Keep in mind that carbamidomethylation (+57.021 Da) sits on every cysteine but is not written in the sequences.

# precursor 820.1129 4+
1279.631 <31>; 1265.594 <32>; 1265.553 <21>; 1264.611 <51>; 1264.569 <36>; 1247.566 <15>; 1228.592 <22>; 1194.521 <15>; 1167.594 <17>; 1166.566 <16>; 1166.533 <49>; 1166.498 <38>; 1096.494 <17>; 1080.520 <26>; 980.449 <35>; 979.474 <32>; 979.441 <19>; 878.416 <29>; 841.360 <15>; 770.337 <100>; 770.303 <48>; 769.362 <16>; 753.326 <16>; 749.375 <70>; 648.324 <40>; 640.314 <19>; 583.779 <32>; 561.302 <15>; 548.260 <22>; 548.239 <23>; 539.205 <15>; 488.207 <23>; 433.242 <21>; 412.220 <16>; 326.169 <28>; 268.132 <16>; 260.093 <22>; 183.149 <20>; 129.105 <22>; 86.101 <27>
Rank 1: KPADDQDPIDALSGDLDSCPSTTETSQNTAK
Match probability: 0.90
Next best: none found
Monoisotopic mass: 3276.4576 Da
Error: -10.7 ppm
Matched intensity: 54%
Bond coverage: 14 of 30
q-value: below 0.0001
Organism: Homo sapiens
Measured neutral mass: 3276.422 Da
Assigned peaks: 770.337 (b7), 749.375 (y7), 1264.611 (y12), 1166.533 (b11), 648.324 (y6), 980.449 (b9), 979.474 (y9), 583.779 (b11++), 1279.631 (b12), 878.416 (y8), 1080.520 (y10), 548.260 (b10++), 433.242 (y4), 640.314 (b12++), 412.220 (b4), 561.302 (y5), 1247.566 (y12-NH3)

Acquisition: Material from Homo sapiens was analysed. The protease used was trypsin. Measurements were performed with TripleTOF 5600 as the instrument.